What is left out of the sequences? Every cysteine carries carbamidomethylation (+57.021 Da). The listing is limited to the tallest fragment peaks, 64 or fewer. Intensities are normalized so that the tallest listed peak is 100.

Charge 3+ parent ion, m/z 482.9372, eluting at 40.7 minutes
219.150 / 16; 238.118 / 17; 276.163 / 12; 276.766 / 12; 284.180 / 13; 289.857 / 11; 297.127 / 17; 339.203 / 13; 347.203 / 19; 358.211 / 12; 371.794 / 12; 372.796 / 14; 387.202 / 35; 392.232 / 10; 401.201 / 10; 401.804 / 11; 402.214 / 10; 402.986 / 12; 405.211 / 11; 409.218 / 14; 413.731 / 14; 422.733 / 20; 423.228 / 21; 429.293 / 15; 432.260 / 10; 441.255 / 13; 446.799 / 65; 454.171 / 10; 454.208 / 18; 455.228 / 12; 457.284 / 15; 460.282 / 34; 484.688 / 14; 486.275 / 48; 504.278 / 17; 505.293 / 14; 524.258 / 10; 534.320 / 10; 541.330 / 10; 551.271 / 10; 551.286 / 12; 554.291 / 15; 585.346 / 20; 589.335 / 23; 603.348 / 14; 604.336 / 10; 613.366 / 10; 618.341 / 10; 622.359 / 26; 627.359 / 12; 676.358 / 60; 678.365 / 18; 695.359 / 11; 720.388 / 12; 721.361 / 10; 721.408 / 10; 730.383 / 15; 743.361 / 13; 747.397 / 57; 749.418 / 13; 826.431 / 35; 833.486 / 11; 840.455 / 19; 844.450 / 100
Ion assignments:
219.150	a2
276.163	y2
347.203	y3
401.201	internal ASEL
405.211	internal FGVT
413.731	y8-H2O++
422.733	y8++
460.282	y4
486.275	b5-H2O
504.278	b5
585.346	b6-H2O
589.335	y5
603.348	b6
676.358	y6
730.383	y7-NH3
747.397	y7
826.431	y8-H2O
840.455	b9-H2O
844.450	y8
Peptide: VFGVTVPASELATR, 98%
Modifications: none | Molecular formula: C65H107N17O20 | Calculated mass: 1445.7878 Da | Cleavages seen: 8 of 13 | Protein: Trigger factor (tig, B8GX17) | Order taken from the database: V1-T5, T13-R14

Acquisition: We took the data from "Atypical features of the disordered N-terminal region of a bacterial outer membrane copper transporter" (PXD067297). The sample was prepared from Caulobacter vibrioides NA1000. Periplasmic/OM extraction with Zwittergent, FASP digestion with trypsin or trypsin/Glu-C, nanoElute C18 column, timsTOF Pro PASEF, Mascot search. The sample: strain: NA1000; medium: PYE. Enzymatic digestion was performed using trypsin. Measurements were performed with timsTOF Pro as the instrument.